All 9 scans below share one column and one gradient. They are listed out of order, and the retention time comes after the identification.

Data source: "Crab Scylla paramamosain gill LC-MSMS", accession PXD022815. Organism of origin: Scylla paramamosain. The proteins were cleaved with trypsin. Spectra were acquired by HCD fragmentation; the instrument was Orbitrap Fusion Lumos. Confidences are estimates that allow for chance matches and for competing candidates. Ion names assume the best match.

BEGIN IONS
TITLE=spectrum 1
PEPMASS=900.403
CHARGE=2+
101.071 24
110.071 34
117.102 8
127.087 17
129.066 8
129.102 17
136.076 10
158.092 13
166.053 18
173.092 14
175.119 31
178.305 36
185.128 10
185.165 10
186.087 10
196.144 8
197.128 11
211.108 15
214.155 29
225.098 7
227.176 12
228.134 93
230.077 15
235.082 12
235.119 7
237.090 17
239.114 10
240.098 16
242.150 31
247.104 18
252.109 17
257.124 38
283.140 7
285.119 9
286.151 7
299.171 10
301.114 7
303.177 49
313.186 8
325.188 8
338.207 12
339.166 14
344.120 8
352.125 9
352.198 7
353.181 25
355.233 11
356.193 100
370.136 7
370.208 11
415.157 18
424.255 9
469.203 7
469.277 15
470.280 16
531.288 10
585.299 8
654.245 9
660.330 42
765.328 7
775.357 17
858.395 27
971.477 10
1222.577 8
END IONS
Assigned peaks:
175.119	y1 +R
303.177	y3 +AG
531.288	y5 +LD
660.330	y6 +E
775.357	y7 +D
230.077	b3 +DGG
344.120	b4 +N
415.157	b5 +A
765.328	b8 +VNH
158.092	y1-NH3
286.151	y3-NH3
858.395	y8-CH4SO
971.477	y9-CH4SO
1222.577	y11-CH4SO
110.071	immonium H
Match: DGGNAVNHLM[+15.9949]DELDAGR
Match confidence: 99%
tR = 22.2 min

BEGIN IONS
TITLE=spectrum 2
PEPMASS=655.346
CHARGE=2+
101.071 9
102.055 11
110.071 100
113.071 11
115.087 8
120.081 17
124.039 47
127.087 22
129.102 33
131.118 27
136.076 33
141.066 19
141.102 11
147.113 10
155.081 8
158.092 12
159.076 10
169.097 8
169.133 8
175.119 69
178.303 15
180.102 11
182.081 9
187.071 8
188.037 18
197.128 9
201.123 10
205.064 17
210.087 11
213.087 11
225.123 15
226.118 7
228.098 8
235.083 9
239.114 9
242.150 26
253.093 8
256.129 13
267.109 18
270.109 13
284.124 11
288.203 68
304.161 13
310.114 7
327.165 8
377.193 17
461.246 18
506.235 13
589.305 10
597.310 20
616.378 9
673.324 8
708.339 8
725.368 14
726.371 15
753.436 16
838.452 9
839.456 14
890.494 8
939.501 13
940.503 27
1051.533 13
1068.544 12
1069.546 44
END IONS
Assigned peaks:
175.119	y1 +R
288.203	y2 +L
597.310	y5 +GHD
725.368	y6 +Q
838.452	y7 +L
939.501	y8 +T
1068.544	y9 +E
242.150	b2 +LQ
158.092	y1-NH3
708.339	y6-NH3
461.246	y8-H2O^2
225.123	b2-NH3
310.114	internal GHD
101.071	immonium Q
102.055	immonium E
110.071	immonium H
Match: LQETLQGHDLR
Match confidence: 99%
tR = 15.9 min

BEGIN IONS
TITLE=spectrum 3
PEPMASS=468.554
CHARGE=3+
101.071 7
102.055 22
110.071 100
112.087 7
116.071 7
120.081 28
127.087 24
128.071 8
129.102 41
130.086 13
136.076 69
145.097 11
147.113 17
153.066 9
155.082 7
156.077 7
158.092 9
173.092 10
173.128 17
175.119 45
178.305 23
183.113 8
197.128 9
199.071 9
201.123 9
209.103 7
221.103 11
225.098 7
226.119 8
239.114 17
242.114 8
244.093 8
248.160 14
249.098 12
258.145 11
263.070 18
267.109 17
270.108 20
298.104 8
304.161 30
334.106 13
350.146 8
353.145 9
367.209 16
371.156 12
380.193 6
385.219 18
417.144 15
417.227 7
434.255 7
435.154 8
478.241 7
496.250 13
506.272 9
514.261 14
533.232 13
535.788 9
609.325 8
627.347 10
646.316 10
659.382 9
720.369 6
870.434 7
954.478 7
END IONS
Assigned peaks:
147.113	y1 +K
248.160	y2 +T
385.219	y3 +H
514.261	y4 +E
627.347	y5 +L
870.434	y7 +NE
263.070	b2 +M[+15.9949]D
334.106	b3 +A
435.154	b4 +T
129.102	y1-H2O
130.086	y1-NH3
116.071	y2-NH3^2
367.209	y3-H2O
496.250	y4-H2O
199.071	b2-CH4SO
270.108	b3-CH4SO
371.156	b4-CH4SO
417.144	b4-H2O
380.193	internal LEH
102.055	immonium E
110.071	immonium H
Match: M[+15.9949]DATVNELEHTK
Match confidence: 99%
tR = 15.2 min

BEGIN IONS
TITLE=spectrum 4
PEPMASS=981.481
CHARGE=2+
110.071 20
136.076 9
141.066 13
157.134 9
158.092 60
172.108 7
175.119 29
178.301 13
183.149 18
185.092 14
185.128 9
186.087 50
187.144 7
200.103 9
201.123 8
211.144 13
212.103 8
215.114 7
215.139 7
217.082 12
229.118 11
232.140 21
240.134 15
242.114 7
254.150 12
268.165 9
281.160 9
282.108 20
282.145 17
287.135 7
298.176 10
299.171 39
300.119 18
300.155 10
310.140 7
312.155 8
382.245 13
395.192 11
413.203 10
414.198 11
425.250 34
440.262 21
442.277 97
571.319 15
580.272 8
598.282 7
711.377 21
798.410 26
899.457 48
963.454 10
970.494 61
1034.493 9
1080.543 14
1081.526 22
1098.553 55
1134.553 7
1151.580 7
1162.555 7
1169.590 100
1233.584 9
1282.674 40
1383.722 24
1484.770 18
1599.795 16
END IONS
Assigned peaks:
175.119	y1 +R
232.140	y2 +G
442.277	y4 +PI
571.319	y5 +E
963.454	y9
1034.493	y10 +A
1162.555	y11 +Q
1233.584	y12 +A
186.087	b2 +NA
299.171	b3 +L
414.198	b4 +D
215.114	y2-NH3
425.250	y4-NH3
711.377	y7-CH4SO
798.410	y8-CH4SO
899.457	y9-CH4SO
970.494	y10-CH4SO
1098.553	y11-CH4SO
1169.590	y12-CH4SO
1282.674	y13-CH4SO
1383.722	y14-CH4SO
1484.770	y15-CH4SO
1599.795	y16-CH4SO
281.160	b3-H2O
282.145	b3-NH3
598.282	b6-H2O
158.092	a2
157.134	internal AL-CO
172.108	internal AQ-CO
183.149	internal PI-CO
185.128	internal AL
187.144	internal TL-CO
200.103	internal AQ
201.123	internal LD-CO
211.144	internal PI
215.139	internal TL
217.082	internal DT
229.118	internal LD
268.165	internal PIG
300.155	internal ALD
Match: NALDTTLAQATSGM[+15.9949]EPIGR
Match confidence: 99%
tR = 41.9 min

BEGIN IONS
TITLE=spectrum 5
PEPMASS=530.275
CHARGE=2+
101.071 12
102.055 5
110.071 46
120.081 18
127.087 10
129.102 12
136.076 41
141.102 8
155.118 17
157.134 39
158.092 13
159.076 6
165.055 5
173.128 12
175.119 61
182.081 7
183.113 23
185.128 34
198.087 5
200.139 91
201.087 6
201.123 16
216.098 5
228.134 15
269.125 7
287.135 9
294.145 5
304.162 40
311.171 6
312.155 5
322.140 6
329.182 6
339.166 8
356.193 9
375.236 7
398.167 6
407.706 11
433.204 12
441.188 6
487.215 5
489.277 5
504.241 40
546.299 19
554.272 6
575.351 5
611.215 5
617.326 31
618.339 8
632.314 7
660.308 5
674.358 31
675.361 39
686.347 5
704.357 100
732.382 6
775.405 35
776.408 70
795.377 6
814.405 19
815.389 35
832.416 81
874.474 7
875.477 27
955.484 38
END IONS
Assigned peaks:
175.119	y1 +R
304.162	y2 +E
433.204	y3 +E
504.241	y4 +A
617.326	y5 +L
704.357	y6 +S
832.416	y7 +Q
228.134	b2 +NL
356.193	b3 +Q
158.092	y1-NH3
287.135	y2-NH3
487.215	y4-NH3
686.347	y6-H2O
814.405	y7-H2O
815.389	y7-NH3
407.706	y7-H2O^2
339.166	b3-NH3
200.139	a2
157.134	internal LA-CO
173.128	internal SL-CO
183.113	internal SL-H2O
185.128	internal LA
198.087	internal QS-H2O
201.087	internal AE
201.123	internal SL
216.098	internal QS
311.171	internal LQS-H2O
329.182	internal LQS
101.071	immonium Q
102.055	immonium E
Match: NLQSLAEER
Match confidence: 99%
tR = 19.2 min

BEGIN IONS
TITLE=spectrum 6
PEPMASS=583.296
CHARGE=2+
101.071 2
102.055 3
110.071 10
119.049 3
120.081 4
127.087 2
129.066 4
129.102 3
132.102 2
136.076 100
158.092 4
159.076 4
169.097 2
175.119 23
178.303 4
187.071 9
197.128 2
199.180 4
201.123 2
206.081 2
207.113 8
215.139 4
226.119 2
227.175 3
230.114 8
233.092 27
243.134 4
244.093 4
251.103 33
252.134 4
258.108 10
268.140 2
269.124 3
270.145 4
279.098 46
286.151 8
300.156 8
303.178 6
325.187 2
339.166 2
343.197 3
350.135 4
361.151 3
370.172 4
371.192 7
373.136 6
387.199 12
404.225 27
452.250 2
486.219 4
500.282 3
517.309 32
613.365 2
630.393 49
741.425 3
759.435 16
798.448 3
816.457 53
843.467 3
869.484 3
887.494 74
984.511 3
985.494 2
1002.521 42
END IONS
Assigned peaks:
175.119	y1 +R
303.178	y2 +Q
404.225	y3 +T
517.309	y4 +I
630.393	y5 +L
759.435	y6 +E
816.457	y7 +G
887.494	y8 +A
1002.521	y9 +D
279.098	b2 +YD
350.135	b3 +A
158.092	y1-NH3
286.151	y2-NH3
387.199	y3-NH3
500.282	y4-NH3
613.365	y5-NH3
741.425	y6-H2O
798.448	y7-H2O
869.484	y8-H2O
984.511	y9-H2O
985.494	y9-NH3
251.103	a2
129.066	internal AG
159.076	internal DA-CO
187.071	internal DA
197.128	internal IT-H2O
199.180	internal LI-CO
215.139	internal IT
227.175	internal LI
230.114	internal TQ
243.134	internal EL
244.093	internal DAG
258.108	internal AGE
300.156	internal GEL
325.187	internal ITQ-H2O
343.197	internal ITQ
371.192	internal AGEL
373.136	internal DAGE
101.071	immonium Q
102.055	immonium E
136.076	immonium Y
Match: YDAGELITQR
Match confidence: 99%
tR = 27.3 min

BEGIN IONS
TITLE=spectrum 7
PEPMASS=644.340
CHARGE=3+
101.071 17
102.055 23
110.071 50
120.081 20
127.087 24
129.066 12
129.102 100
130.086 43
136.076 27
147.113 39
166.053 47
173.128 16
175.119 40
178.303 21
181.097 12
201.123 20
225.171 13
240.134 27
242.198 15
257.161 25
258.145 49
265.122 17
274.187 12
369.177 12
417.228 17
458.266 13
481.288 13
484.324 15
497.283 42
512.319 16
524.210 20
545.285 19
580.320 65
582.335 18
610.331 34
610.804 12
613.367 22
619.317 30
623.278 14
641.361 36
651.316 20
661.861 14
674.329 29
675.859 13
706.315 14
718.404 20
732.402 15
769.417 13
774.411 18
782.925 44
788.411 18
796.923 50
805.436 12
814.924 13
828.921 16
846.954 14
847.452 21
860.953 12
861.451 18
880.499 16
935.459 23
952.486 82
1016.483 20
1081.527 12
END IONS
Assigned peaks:
147.113	y1 +K
458.266	y7^2
417.228	b3 +RLM[+15.9949]
545.285	b4 +Q
674.329	b5 +E
1016.483	b8 +LND
651.316	b10^2 +ER
828.921	b13^2 +LLE
129.102	y1-H2O
130.086	y1-NH3
257.161	y2-H2O
258.145	y2-NH3
127.087	b2-NH3^2
481.288	b4-CH4SO
610.331	b5-CH4SO
952.486	b8-CH4SO
1081.527	b9-CH4SO
242.198	a2
512.319	internal ERLL
101.071	immonium Q
102.055	immonium E
Match: RLM[+15.9949]QELNDERLLEQK
Match confidence: 99%
tR = 20.0 min

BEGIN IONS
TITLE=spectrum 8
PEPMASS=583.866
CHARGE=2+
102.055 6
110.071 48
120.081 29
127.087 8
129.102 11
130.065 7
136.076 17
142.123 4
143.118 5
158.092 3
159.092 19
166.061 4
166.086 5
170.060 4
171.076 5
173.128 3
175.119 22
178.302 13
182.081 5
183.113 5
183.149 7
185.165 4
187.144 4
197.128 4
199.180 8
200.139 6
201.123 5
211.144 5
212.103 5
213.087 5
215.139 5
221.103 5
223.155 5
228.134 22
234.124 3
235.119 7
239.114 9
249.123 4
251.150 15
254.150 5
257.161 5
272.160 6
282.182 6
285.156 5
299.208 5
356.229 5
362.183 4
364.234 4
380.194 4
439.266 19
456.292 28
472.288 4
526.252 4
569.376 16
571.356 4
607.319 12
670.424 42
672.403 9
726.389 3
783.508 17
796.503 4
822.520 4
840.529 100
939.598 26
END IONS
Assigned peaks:
175.119	y1 +R
456.292	y4 +PLA
569.376	y5 +L
670.424	y6 +T
783.508	y7 +L
840.529	y8 +G
939.598	y9 +V
228.134	b3 +GGI
158.092	y1-NH3
439.266	y4-NH3
822.520	y8-H2O
200.139	a3
183.149	internal LP-CO
187.144	internal LT-CO
197.128	internal LT-H2O
211.144	internal LP
215.139	internal LT
254.150	internal GLT-H2O
272.160	internal GLT
282.182	internal PLA
Match: GGIVGLTLPLAR
Match confidence: 99%
tR = 51.9 min

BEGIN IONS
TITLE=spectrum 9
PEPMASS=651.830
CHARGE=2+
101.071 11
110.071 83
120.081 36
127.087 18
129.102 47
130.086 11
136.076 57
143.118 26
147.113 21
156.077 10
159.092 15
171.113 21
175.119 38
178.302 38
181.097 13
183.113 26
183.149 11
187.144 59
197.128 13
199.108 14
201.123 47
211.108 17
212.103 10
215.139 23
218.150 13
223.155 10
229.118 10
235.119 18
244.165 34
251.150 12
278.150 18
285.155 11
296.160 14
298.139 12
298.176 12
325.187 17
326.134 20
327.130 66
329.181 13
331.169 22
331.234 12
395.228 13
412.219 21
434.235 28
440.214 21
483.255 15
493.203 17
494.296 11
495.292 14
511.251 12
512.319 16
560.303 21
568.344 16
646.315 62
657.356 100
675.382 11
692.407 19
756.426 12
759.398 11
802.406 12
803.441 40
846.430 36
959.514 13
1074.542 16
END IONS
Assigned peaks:
175.119	y1 +R
434.235	y4 +TTG
646.315	y6 +PD
759.398	y7 +I
846.430	y8 +S
959.514	y9 +I
1074.542	y10 +D
229.118	b2 +EV
211.108	b2-H2O
326.134	b3-H2O
201.123	a2
298.176	internal SIP
Match: EVDISIPDTTGR
Match confidence: 99%
tR = 35.2 min